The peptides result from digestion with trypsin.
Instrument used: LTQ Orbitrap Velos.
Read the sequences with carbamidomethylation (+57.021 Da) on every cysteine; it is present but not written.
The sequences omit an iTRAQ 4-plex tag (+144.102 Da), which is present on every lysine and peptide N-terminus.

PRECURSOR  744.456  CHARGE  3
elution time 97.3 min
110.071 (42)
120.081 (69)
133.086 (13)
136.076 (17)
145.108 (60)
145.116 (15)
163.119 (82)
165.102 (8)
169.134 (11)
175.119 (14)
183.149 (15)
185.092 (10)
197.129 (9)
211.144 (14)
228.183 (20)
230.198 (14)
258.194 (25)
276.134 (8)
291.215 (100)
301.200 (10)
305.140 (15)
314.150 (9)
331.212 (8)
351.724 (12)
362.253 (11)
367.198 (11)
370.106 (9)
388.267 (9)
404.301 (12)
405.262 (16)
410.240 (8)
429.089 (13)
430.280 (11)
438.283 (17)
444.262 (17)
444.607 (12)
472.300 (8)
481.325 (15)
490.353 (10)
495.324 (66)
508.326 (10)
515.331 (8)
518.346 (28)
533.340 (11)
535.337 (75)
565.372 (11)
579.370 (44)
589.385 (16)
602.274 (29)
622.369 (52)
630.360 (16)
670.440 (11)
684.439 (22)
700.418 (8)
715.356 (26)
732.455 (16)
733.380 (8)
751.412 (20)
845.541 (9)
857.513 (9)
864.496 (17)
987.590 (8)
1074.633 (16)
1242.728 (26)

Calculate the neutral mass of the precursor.
2230.346 Da, obtained as 3 × (m/z − 1.00728).

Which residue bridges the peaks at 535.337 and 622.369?
The difference is 87.032, which corresponds to serine (S), residue mass 87.032.

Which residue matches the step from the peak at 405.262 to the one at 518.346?
A residue mass of 113.084, that of leucine or isoleucine (L/I), matches the observed gap of 113.084.

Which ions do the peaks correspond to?
m/z 291.215: y(1) +K
m/z 438.283: y(2) +F
m/z 535.337: y(3) +P
m/z 622.369: y(4) +S
m/z 751.412: y(5) +E
m/z 864.496: y(6) +L
m/z 1074.633: y(8) +PL
m/z 1242.728: y(10) +PA
m/z 857.513: y(13)(2+) +AQK
m/z 987.590: y(15)(2+) +FL
m/z 258.194: b(1) +I
m/z 405.262: b(2) +F
m/z 518.346: b(3) +L
m/z 589.385: b(4) +A
m/z 495.324: b(6)(2+) +QK
m/z 579.370: b(8)(2+) +PA
m/z 684.439: b(10)(2+) +PL
m/z 700.418: b(5)-NH3
m/z 230.198: a(1)
m/z 490.353: a(3)
m/z 183.149: int. PL-CO
m/z 185.092: int. SP
m/z 211.144: int. PL
m/z 472.300: int. AQK
m/z 120.081: imm F

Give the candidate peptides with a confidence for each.
IFLAQKPAPLLESPFK
ID confidence: firm

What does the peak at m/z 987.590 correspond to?
m/z 987.590 is labelled y(15)(2+), which refers to the last 15 residues (FLAQKPAPLLESPFK), charge 2+.